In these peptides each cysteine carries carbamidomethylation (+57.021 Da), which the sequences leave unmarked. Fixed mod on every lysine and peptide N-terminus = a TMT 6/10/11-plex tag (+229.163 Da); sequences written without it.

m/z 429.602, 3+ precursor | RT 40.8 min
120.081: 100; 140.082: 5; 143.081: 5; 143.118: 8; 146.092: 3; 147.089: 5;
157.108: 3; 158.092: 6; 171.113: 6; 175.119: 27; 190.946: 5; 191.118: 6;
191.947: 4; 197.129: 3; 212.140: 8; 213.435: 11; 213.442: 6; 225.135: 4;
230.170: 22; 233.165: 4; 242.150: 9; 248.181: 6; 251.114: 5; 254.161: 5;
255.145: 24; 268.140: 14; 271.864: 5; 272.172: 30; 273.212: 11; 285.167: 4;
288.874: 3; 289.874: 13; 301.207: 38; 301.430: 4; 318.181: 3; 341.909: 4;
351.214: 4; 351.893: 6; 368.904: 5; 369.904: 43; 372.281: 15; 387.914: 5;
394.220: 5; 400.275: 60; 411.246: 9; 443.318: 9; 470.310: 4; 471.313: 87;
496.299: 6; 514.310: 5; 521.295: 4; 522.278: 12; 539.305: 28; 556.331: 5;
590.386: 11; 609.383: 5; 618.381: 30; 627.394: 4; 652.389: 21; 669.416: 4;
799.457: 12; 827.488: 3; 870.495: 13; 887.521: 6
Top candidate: AVAFLQRPR, probability 0.99
Modified residues: only the fixed ones; Elemental formula: C56[13C]4H100N17[15N]O13; Bonds covered: 7 of 8; Taxon: Mus musculus
Assignments: y1+ at 175.12, y2+ at 272.17, y4+ at 556.33, y5+ at 669.42, y7+ at 887.52, b1+ at 301.21, b2+ at 400.28, b3+ at 471.31, b4+ at 618.38, y1-H2O+ at 157.11, y1-NH3+ at 158.09, y2-H2O+ at 254.16, y2-NH3+ at 255.15, y3-NH3+ at 411.25, y4-NH3+ at 539.31, y5-NH3+ at 652.39, y6-NH3+ at 799.46, y7-NH3+ at 870.50, a1+ at 273.21, a2+ at 372.28, a3+ at 443.32, a4+ at 590.39, internal VA-CO at 143.12, internal VA at 171.11, internal LQ at 242.15, internal QR at 285.17, internal VAF at 318.18, immonium F at 120.08, tag ion at 230.17

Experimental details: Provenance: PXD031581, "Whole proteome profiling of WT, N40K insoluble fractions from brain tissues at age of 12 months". The sample material stems from Mus musculus. Sample details: run type: fraction series; material: hippocampus; time: 12 months of age; extract: RIPA-insoluble fraction (8 M urea, 2% SDS); tmt mix: wild type and N40K transgenic; fraction: 28. Protease for the digest: trypsin. Run on Q Exactive HF, fragmented with HCD.